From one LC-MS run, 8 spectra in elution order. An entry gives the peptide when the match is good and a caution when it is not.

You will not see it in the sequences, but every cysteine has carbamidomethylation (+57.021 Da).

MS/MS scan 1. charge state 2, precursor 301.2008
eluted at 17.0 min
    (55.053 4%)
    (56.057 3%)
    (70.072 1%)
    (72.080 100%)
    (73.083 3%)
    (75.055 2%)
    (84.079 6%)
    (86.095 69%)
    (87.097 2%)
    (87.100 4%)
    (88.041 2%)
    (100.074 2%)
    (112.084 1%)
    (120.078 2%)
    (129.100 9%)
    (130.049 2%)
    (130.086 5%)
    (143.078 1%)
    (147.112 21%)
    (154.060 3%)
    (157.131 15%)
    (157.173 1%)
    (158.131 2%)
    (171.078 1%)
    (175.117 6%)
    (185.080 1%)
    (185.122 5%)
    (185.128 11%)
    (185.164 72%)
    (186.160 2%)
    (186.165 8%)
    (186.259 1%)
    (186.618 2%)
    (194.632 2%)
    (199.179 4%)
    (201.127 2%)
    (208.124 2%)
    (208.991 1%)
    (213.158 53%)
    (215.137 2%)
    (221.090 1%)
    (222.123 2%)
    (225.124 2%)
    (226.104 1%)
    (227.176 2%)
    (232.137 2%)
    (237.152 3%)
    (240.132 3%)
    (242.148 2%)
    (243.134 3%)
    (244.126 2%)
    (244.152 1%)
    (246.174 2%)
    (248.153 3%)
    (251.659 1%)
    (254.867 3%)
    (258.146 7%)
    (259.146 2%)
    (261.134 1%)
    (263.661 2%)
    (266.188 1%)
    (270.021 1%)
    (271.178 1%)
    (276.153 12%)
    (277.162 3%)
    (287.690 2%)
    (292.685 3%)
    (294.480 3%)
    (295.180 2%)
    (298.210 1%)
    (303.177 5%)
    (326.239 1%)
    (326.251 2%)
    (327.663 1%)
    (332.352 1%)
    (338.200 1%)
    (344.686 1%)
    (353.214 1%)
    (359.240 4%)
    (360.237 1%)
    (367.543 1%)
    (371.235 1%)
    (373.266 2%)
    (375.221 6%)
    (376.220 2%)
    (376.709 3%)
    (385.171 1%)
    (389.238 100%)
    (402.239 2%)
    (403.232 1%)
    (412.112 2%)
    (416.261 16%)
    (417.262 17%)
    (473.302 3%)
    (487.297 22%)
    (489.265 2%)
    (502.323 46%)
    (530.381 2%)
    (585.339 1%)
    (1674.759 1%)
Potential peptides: none found

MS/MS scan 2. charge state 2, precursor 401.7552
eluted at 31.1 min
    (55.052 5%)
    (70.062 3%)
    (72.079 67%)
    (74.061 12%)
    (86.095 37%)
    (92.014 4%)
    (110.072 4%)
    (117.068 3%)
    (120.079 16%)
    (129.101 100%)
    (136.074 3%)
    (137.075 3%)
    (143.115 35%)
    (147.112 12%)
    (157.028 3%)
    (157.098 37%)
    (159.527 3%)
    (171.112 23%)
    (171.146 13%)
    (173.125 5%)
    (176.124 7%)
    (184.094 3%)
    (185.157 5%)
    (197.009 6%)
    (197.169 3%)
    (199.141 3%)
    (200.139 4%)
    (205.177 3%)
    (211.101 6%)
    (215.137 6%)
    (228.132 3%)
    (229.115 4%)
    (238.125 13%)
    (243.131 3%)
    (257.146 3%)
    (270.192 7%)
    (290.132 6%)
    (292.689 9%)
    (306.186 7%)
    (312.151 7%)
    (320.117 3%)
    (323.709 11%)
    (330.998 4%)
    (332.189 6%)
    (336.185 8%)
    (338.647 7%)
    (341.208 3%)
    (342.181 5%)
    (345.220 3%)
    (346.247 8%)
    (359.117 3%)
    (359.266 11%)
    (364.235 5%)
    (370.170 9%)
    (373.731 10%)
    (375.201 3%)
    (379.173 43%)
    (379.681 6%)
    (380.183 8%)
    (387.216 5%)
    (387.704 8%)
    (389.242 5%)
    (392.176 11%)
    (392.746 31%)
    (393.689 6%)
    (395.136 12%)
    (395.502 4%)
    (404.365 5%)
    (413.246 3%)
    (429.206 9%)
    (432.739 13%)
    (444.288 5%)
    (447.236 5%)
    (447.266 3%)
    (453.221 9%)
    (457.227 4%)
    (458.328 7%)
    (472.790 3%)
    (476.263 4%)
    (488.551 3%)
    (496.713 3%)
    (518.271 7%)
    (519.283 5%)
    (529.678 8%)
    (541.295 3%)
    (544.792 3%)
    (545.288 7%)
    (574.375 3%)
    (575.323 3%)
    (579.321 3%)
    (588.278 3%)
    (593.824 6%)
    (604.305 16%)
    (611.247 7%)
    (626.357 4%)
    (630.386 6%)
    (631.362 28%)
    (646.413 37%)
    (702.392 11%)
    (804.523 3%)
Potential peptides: no confident match

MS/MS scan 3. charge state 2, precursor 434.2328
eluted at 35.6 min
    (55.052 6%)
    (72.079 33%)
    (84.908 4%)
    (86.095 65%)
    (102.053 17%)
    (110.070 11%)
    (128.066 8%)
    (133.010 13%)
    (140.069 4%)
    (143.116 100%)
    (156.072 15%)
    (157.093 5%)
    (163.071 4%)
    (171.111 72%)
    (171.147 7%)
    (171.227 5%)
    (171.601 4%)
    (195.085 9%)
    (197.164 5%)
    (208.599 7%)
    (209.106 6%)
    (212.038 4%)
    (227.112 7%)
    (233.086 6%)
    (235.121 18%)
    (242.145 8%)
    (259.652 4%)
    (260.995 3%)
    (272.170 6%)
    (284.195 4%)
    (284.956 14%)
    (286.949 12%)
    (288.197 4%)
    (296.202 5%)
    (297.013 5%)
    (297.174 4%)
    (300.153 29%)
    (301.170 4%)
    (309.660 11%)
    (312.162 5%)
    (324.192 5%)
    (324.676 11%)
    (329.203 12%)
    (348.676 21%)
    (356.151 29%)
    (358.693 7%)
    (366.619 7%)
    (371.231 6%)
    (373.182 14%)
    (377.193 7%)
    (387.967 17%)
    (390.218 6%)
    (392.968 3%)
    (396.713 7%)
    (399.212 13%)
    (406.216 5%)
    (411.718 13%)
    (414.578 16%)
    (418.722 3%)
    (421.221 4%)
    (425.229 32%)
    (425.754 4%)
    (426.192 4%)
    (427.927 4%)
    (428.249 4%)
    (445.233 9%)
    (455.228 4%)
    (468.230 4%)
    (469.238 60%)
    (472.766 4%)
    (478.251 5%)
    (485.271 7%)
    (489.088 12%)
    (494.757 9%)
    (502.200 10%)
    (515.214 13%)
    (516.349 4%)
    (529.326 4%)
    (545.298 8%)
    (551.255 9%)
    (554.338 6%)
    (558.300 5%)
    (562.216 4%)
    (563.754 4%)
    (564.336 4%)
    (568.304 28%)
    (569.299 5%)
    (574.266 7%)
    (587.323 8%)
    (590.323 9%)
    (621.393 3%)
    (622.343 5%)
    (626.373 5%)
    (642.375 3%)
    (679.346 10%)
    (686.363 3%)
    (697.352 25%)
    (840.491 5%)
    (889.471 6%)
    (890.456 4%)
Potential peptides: unknown

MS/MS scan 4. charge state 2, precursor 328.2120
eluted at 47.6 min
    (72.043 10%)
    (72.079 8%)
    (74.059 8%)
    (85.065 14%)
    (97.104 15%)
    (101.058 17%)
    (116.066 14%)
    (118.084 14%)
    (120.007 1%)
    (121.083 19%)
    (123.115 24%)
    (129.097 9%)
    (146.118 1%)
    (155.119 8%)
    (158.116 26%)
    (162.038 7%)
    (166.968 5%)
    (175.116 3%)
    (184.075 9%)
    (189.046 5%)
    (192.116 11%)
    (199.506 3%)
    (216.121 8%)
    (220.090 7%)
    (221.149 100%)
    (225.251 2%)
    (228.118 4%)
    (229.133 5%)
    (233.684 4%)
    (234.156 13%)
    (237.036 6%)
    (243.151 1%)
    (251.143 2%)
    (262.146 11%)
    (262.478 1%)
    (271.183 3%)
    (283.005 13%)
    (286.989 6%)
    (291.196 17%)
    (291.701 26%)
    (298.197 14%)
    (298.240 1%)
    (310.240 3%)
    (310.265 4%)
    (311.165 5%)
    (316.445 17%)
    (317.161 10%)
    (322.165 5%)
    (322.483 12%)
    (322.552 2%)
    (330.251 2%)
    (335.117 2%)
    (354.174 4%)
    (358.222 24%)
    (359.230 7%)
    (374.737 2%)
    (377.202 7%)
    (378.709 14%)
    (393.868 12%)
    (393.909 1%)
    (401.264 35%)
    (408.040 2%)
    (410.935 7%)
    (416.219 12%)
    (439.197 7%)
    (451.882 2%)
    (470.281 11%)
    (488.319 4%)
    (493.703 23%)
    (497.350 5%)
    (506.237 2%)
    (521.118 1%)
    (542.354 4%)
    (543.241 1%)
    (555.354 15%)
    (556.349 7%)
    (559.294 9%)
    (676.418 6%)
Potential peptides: none found

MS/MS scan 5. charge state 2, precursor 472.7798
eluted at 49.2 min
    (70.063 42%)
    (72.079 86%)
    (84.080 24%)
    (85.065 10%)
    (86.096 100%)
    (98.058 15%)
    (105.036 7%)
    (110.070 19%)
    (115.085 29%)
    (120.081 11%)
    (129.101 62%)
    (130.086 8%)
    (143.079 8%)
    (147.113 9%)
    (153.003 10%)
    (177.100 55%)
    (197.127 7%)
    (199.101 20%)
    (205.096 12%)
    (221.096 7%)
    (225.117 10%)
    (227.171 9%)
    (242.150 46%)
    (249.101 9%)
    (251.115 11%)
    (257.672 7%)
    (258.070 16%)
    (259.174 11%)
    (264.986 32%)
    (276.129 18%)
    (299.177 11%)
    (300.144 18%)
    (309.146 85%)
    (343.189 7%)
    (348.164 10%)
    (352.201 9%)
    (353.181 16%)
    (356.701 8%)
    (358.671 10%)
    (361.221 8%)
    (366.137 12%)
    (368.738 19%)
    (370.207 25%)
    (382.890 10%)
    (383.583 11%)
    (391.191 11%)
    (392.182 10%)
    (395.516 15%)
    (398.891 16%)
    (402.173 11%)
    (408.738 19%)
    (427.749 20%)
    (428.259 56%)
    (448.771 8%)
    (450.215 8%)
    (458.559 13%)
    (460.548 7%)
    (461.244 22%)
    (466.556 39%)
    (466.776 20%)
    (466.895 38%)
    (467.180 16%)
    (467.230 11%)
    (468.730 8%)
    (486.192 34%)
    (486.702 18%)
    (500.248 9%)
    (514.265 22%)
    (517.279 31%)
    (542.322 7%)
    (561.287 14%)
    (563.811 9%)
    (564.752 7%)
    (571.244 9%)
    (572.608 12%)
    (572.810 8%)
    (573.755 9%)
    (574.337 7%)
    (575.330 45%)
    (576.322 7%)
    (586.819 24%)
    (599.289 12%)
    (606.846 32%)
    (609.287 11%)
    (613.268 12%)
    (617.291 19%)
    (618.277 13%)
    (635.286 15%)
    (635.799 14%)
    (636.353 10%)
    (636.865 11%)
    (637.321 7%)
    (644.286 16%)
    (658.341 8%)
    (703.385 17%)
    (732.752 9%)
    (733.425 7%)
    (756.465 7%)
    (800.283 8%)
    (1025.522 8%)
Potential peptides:
#1 KLEANNKK, probability 40%
Ions assigned:
84.080 K-NH3 immonium
86.096 L/I immonium
129.101 y1-H2O
130.086 y1-NH3
147.113 y1
343.189 y6-H2O^2
408.738 y7^2
574.337 y5
703.385 y6

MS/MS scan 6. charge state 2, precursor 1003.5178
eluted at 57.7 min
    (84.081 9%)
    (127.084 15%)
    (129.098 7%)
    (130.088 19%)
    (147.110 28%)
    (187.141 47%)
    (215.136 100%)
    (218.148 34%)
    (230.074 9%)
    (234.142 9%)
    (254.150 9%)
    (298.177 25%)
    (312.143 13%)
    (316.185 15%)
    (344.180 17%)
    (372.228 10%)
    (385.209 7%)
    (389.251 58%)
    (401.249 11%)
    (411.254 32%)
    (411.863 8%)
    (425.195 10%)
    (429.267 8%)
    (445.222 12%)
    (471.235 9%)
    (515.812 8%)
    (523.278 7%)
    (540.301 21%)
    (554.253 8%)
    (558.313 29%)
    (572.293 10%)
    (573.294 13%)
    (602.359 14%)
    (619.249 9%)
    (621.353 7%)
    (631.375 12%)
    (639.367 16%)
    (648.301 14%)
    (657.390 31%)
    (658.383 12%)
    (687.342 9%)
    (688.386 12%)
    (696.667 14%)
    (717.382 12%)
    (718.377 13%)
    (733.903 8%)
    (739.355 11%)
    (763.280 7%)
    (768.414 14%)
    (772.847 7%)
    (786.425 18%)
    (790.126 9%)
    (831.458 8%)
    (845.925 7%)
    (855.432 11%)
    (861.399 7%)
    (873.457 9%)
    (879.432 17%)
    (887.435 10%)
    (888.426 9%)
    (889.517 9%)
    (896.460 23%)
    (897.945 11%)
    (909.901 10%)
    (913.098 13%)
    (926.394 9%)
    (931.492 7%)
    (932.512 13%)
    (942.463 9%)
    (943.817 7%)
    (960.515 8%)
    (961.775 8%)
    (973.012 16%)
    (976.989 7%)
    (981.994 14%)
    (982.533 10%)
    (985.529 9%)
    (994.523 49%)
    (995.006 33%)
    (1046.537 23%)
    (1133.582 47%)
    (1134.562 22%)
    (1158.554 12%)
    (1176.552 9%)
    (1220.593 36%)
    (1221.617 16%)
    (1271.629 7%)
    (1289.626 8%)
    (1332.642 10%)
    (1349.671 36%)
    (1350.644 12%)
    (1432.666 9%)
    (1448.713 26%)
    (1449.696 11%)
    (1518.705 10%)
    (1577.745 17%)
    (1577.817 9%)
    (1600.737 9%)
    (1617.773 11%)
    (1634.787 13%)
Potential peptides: unknown

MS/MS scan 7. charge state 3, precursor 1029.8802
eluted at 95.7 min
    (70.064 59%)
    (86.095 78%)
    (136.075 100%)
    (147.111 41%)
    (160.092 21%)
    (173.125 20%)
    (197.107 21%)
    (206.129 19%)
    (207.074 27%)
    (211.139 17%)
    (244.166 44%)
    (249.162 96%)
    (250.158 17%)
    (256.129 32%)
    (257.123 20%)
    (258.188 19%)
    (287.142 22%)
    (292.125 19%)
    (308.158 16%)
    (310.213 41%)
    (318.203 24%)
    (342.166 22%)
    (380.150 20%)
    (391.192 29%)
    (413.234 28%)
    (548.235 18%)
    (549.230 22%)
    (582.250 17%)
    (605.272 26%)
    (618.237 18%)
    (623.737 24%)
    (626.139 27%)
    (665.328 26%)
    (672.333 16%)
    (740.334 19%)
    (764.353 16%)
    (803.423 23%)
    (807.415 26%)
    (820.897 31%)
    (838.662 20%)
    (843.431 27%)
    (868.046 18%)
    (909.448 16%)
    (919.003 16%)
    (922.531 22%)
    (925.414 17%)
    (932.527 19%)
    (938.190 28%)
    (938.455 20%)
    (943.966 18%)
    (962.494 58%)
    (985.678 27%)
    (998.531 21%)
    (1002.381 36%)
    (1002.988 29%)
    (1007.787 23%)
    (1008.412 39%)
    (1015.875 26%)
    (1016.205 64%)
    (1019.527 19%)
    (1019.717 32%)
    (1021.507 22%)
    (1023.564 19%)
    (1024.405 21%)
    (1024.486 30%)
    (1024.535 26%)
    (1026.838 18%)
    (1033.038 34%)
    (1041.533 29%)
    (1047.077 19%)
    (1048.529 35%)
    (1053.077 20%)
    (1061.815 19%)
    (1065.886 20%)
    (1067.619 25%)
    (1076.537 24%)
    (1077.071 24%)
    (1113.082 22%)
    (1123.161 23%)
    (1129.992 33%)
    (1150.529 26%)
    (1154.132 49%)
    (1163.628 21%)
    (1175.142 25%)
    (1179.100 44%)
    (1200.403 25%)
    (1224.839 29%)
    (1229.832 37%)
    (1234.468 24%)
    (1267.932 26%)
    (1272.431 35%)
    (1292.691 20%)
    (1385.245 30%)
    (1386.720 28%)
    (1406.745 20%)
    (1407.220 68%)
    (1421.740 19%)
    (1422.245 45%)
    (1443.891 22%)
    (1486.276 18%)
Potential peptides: no reliable match

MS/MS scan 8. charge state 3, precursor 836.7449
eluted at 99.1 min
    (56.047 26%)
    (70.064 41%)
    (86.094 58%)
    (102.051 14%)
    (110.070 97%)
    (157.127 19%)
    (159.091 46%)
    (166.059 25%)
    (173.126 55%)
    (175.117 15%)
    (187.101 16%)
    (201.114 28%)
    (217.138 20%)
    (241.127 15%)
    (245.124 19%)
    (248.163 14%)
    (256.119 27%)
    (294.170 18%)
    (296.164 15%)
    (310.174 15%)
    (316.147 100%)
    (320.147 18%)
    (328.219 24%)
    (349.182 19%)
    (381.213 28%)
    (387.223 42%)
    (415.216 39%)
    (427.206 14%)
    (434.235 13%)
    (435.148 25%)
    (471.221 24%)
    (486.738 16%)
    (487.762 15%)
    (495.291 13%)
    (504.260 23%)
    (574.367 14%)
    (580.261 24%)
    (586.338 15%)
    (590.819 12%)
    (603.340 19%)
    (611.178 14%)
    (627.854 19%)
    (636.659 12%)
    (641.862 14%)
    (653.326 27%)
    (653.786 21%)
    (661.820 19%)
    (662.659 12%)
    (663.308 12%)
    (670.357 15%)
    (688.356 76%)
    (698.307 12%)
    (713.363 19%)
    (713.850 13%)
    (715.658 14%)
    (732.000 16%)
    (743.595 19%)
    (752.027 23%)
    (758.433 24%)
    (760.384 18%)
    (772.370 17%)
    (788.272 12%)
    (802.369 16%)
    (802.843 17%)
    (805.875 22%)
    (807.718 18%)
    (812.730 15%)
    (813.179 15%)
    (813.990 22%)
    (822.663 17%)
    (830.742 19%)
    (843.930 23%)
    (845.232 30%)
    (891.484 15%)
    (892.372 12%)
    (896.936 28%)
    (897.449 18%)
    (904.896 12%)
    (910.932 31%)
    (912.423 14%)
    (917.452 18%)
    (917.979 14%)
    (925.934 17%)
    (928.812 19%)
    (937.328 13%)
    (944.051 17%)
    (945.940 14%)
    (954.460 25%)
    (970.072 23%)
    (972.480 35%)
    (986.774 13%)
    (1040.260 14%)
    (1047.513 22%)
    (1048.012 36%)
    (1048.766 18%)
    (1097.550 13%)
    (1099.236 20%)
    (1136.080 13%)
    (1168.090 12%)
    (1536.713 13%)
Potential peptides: not identified

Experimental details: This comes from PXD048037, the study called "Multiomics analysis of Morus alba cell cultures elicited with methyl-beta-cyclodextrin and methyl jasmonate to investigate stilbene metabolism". Derived from Morus alba. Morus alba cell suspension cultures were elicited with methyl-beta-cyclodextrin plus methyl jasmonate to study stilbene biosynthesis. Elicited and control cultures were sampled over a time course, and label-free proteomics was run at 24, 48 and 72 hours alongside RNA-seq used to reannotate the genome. The sample: material: suspension culture cells; extract: total protein, phenol extraction, tryptic digest. Digest: trypsin. MS/MS on 6550 iFunnel Q-TOF LC/MS, fragmentation by CID.